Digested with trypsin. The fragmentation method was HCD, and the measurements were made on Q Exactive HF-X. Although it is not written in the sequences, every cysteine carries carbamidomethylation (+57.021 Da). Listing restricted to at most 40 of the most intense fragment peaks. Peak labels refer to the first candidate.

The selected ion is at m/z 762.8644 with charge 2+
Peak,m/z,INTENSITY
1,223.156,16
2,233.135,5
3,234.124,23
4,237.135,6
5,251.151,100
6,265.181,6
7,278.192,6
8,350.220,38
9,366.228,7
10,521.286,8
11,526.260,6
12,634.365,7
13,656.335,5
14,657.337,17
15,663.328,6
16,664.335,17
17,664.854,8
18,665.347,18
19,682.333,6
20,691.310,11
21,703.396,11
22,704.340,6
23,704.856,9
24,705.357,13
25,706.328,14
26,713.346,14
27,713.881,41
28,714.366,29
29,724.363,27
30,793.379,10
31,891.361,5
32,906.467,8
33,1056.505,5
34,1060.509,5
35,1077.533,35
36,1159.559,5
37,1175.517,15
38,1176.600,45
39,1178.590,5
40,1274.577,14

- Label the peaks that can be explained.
  265.18 y_2 +NK(+4), 366.23 y_3 +T, 526.26 y_4 +C, 724.36 y_6 +PT, 891.36 y_7 +S(ph), 1175.52 y_10 +GNI, 1274.58 y_11 +V, 706.33 y_12^2 +H, 251.15 b_2 +LH, 350.22 b_3 +V, 521.29 b_5 +GN, 634.37 b_6 +I, 793.38 y_7-98, 906.47 y_8-98, 1077.53 y_10-98, 1176.60 y_11-98, 657.34 y_12-98^2, 703.40 b_7-98, 223.16 a_2, 713.88 prec-98^2, 237.14 int(HV)

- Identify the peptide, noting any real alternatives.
  LHVGNIS(ph)PTCTNK(+4) 99%

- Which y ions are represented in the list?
  y2, y3, y4, y6, y7, y10, y11 and y12.

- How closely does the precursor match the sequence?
  Expected m/z 762.8625; deviation +2.4 ppm.

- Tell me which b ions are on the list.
  b2, b3, b5 and b6.